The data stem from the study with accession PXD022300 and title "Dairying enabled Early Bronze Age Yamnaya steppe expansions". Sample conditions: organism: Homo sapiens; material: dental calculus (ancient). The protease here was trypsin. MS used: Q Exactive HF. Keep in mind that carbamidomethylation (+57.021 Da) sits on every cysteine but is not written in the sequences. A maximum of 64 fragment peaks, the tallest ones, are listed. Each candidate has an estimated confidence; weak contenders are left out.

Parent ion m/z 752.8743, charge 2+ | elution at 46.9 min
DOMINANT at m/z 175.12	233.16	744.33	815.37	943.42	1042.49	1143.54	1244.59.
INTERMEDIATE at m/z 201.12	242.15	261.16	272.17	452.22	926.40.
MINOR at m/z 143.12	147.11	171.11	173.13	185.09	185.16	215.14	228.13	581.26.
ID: LFTTVQAYEYGGR
Confidence: confident
Mods: none; Molecular formula: C69H101N17O21; Monoisotopic mass: 1503.7358 Da; Explained intensity: 88%; Bonds covered: 9 of 12; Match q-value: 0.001; Precursor neutral mass: 1503.734 Da; Residues whose order the peaks leave open: L1-F2, Y10-G12
Fragment ions: 173.13 (internal-TV-CO), 175.12 (y1), 201.12 (internal-TV), 228.13 (internal-VQ), 233.16 (a2), 261.16 (b2), 452.22 (y4), 581.26 (y5), 744.33 (y6), 815.37 (y7), 926.40 (y8-NH3), 943.42 (y8), 1042.49 (y9), 1143.54 (y10), 1244.59 (y11)